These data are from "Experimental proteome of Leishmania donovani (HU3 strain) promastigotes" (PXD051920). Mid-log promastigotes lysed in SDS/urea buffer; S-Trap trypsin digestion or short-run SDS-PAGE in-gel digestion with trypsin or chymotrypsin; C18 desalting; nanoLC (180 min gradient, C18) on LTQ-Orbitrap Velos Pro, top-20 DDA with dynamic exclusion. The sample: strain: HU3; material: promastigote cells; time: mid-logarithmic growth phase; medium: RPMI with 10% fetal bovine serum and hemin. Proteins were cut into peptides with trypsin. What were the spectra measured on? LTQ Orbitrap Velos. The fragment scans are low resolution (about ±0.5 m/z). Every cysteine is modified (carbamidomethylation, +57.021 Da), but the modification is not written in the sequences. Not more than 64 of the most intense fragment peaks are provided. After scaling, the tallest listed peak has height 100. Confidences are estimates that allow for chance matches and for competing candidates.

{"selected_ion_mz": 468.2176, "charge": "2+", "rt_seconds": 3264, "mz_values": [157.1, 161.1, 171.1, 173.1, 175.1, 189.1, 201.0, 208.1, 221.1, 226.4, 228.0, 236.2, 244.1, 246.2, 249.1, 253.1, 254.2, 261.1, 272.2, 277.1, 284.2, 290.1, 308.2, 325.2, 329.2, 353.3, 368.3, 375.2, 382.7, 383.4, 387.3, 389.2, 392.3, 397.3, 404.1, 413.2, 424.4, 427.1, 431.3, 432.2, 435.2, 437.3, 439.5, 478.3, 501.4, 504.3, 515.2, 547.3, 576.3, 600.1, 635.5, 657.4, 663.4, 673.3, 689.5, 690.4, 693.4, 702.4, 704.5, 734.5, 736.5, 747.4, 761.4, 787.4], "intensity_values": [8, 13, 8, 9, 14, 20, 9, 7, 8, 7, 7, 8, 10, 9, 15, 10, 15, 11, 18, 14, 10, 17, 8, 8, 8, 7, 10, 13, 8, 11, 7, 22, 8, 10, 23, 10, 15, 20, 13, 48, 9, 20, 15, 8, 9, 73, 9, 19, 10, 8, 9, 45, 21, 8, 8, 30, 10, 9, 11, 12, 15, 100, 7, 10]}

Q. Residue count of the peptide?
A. Residue count: 8.

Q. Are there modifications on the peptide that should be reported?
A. No.

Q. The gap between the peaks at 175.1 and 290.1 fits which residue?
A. A residue mass of 115.0, that of aspartate (D), matches the observed gap of 115.0.

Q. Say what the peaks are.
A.
m/z 175.1: y1 +R
m/z 290.1: y2 +D
m/z 389.2: y3 +V
m/z 504.3: y4 +D
m/z 690.4: y5 +W
m/z 747.4: y6 +G
m/z 189.1: b2 +ST
m/z 246.2: b3 +G
m/z 432.2: b4 +W
m/z 547.3: b5 +D
m/z 761.4: b7 +VD
m/z 157.1: y1-H2O
m/z 272.2: y2-H2O
m/z 673.3: y5-NH3
m/z 171.1: b2-H2O
m/z 228.0: b3-H2O
m/z 161.1: a2

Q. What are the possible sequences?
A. STGWDVDR [99%]

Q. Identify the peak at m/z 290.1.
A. For m/z 290.1, the assignment is y2: the last 2 residues (DR), charge 1+.

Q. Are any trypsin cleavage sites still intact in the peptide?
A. No missed sites.